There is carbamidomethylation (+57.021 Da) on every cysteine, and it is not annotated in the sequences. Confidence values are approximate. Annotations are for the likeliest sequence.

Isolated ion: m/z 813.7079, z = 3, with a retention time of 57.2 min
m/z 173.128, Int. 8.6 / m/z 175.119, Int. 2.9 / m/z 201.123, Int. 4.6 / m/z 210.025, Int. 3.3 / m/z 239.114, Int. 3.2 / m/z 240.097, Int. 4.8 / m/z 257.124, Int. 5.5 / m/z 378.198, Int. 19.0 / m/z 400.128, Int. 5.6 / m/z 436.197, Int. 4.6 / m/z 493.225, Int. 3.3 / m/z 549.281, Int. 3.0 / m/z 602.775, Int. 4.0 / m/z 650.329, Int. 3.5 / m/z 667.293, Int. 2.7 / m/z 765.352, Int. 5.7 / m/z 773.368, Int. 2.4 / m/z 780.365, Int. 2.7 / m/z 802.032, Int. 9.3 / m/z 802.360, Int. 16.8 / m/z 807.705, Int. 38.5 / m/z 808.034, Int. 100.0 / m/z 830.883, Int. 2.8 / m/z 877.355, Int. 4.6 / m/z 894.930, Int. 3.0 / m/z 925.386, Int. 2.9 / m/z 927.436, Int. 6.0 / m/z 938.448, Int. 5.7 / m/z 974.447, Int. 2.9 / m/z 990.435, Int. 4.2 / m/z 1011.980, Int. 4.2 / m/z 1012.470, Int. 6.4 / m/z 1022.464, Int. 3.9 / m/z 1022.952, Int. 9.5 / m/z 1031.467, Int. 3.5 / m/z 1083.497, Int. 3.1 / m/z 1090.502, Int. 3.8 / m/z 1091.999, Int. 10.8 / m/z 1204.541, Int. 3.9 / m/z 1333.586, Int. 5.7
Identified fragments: 808.034 prec-NH3 3+, 807.705 prec-H2O 3+, 378.198 y4, 1091.999 y18 2+, 1022.952 b16-NH3 2+, 927.436 y8, 938.448 y16 2+, 1333.586 y11, 400.128 b3-NH3, 257.124 b2, 240.097 b2-NH3, 877.355 b7-NH3, 990.435 b8-NH3, 1011.980 y17 2+, 602.775 y10 2+, 1022.464 b16-H2O 2+, 1204.541 y10, 1090.502 y9, 1031.467 b16 2+, 493.225 y5, 239.114 b2-H2O, 894.930 y15 2+, 830.883 y14 2+, 780.365 y7, 667.293 y11 2+, 773.368 y13 2+
Top hit: QQCFSKDIVENYFMRDSGSK [confident, 99%]
Modified residues: only the fixed ones; Formula: C104H159N29O35S2; Precursor error: +1.0 ppm; Explained intensity: 77%; Backbone bonds with an ion: 13 of 19; Measured neutral mass: 2438.102 Da; Residues whose order the peaks leave open: I8-V9, M14-R15, S17-K20

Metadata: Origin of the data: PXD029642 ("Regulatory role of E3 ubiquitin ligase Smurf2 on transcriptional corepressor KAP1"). This one is from Homo sapiens. Experimental condition: strain: HEK293T; material: cells; genotype: FLAG-KAP1 overexpression. Enzymatic digestion was performed using trypsin. Setup: Q Exactive, HCD.